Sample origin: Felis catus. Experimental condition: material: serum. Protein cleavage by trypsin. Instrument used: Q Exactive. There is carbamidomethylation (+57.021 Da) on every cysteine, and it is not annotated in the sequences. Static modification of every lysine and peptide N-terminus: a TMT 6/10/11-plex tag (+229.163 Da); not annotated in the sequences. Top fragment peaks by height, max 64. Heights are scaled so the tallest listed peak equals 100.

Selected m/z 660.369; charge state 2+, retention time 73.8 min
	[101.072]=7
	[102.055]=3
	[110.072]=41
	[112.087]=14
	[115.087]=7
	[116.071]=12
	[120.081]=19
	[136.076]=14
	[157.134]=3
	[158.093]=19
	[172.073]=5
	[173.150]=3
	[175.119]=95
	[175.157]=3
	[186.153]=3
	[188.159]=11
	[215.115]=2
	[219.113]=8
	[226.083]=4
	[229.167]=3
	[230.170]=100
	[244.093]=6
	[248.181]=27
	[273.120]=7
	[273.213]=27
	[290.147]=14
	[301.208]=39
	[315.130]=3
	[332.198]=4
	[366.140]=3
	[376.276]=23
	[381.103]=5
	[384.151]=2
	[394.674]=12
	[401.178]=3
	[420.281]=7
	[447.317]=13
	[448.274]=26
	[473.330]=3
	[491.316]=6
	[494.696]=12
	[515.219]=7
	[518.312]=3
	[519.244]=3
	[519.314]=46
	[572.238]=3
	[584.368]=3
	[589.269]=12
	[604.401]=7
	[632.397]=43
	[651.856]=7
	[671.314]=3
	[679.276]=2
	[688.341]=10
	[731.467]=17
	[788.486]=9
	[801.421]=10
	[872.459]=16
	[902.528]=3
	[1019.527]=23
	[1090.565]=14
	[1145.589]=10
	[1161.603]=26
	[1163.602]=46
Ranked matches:
#1 AFALVGNQDR (prob. 99%)
Share of listed intensity explained: 66%
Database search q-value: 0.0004
Protein match: Alpha-2-macroglobulin (A2M, A0ABI7YCN6)
Taxon: Felis catus
Peptide ends: one end was not made by the enzyme
Fragment matches: immonium Q 101.072, immonium R-NH3 112.087, immonium F 120.081, y1-NH3 158.093, int GN 172.073, y1 175.119, int FA 219.113, whole tag 230.170, int QD 244.093, y2-NH3 273.120, a1 273.213, y2 290.147, b1 301.208, int FAL 332.198, y3-NH3 401.178, a2 420.281, b2 448.274, a3 491.316, y4-NH3 515.219, b3 519.314, y5-NH3 572.238, y5 589.269, a4 604.401, b4 632.397, precursor-NH3++ 651.856, y6-NH3 671.314, y6 688.341, b5 731.467, b6 788.486, y7 801.421, y8 872.459, b7 902.528, y9 1019.527